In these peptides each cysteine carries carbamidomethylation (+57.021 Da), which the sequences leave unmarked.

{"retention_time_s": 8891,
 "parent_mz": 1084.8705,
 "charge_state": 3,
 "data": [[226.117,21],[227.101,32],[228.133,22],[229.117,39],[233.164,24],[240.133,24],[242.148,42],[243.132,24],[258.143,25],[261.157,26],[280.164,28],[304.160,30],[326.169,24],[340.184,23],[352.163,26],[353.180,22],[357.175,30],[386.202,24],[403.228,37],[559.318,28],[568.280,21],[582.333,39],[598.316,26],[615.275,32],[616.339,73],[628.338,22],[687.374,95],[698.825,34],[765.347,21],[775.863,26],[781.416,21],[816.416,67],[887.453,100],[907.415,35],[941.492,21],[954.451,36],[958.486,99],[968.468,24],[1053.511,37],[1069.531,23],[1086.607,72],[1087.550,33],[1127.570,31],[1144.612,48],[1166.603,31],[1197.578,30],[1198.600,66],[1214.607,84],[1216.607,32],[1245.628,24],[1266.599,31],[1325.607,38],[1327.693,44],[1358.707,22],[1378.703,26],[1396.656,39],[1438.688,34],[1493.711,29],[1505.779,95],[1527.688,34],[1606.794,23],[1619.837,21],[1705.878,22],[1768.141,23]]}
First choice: DFPSIQAVHSQDAMVADLLQQAAEAGGVVER (strong, 90%)
Mods: none
Elemental formula: C139H222N40O48S
Calculated mass: 3251.5881 Da
Bonds covered: 13 of 30
Protein's organism: Sparus aurata
Residues whose order the peaks leave open: D1-D12, V15-L18, G27-V28, E30-R31
Ion assignments:
  229.117 int(DL)
  242.148 int(IQ)
  280.164 y5^2
  304.160 y2
  386.202 y3-NH3
  403.228 y3
  559.318 y5
  616.339 y6
  687.374 y7
  698.825 b13^2
  816.416 y8
  887.453 y9
  954.451 b18-H2O^2
  958.486 y10
  1069.531 y11-NH3
  1197.578 y12-NH3
  1214.607 y12
  1325.607 b12
  1327.693 y13
  1396.656 b13
  1527.688 b14

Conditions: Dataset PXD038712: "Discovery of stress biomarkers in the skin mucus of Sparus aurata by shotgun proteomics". Sample species: Sparus aurata. The protease used was trypsin. The experiment used Q Exactive as its mass spectrometer.